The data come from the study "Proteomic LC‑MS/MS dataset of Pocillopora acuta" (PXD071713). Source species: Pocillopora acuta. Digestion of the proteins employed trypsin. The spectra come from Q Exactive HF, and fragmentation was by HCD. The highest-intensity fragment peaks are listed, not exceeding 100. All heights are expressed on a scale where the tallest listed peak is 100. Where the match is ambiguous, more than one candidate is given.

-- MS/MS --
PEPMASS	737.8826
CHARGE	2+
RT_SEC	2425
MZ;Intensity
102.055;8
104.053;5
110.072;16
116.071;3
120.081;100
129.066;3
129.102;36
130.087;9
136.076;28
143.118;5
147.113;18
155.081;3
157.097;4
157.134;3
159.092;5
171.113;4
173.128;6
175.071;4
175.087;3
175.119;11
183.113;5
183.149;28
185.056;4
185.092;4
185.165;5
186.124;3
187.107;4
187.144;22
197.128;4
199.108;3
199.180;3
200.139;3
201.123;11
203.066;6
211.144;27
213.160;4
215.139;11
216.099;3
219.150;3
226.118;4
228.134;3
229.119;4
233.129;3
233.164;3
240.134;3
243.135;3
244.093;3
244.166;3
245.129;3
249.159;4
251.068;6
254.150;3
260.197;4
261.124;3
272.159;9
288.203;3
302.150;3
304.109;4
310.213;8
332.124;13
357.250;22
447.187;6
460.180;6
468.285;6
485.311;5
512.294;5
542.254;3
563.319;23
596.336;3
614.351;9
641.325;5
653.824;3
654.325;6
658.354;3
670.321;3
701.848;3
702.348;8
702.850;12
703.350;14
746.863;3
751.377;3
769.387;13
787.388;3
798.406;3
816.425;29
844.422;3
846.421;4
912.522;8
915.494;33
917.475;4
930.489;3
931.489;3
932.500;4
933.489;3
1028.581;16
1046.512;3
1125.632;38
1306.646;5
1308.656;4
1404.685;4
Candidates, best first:
  DSFPLVW[Oxidation]EQPLK (very likely)
Modified residues: oxidation on W7
Theoretical neutral mass: 1473.7504 Da
Matched intensity: 59%
Cleavages seen: 10 of 11
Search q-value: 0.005
Observed mass: 1473.751 Da
Ion assignments: {"imm. E": 102.06, "imm. F": 120.08, "y1-18": 129.10, "y1-17": 130.09, "y1": 147.11, "imm. W": 159.09, "a2": 175.07, "PL-28 internal": 183.15, "b2-18": 185.06, "LV-28 internal": 185.17, "b2": 203.07, "PL internal": 211.14, "LV internal": 213.16, "QP internal": 226.12, "FP internal": 245.13, "y2": 260.20, "VW[Oxidation] internal": 302.15, "PLV internal": 310.21, "b3-18": 332.12, "y3": 357.25, "b4": 447.19, "W[Oxidation]EQ internal": 460.18, "y4-17": 468.29, "y4": 485.31, "y9^2": 563.32, "y5-18": 596.34, "y5": 614.35, "b6-18": 641.33, "PLVW[Oxidation]EQ internal": 769.39, "y6": 816.43, "y7": 915.49, "y8": 1028.58, "y9": 1125.63}